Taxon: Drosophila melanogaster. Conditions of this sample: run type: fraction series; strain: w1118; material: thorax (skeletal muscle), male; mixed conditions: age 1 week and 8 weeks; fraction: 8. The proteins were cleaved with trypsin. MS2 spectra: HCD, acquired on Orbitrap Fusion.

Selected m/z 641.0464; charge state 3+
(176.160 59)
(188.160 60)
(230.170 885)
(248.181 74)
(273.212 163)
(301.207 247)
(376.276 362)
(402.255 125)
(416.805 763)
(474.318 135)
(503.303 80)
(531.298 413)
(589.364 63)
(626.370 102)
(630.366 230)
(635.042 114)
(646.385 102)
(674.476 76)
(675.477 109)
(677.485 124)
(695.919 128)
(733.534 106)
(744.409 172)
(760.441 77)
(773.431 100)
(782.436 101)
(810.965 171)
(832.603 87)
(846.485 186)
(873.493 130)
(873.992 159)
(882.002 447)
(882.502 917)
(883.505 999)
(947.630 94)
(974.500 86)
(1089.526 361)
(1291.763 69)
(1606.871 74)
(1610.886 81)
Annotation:
376.276,y1
733.534,y2
832.603,y3
416.805,y3^2+
947.630,y4
474.318,y4^2+
589.364,y6^2+
1291.763,y7
646.385,y7^2+
695.919,y8^2+
760.441,y9^2+
810.965,y10^2+
301.207,b1
402.255,b2
531.298,b3
630.366,b4
744.409,b5
974.500,b7
1089.526,b8
773.431,b10^2+
273.212,a1
503.303,a3
635.042,p-H2O^3+
230.170,cleaved tag
Potential peptides: {"[TMT6plex]-ATEVNTEDVK[TMT6plex]K[TMT6plex]": 0.99}
Molecular formula: C75[13C]12H148N17[15N]3O27
Share of listed intensity explained: 58%
Backbone bonds with an ion: 9 of 10
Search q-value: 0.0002
From protein: RuvB-like helicase 2 (rept, Q9V3K3)
Neutral mass: 1920.117 Da
Order not fixed by the main ion series: T6-E7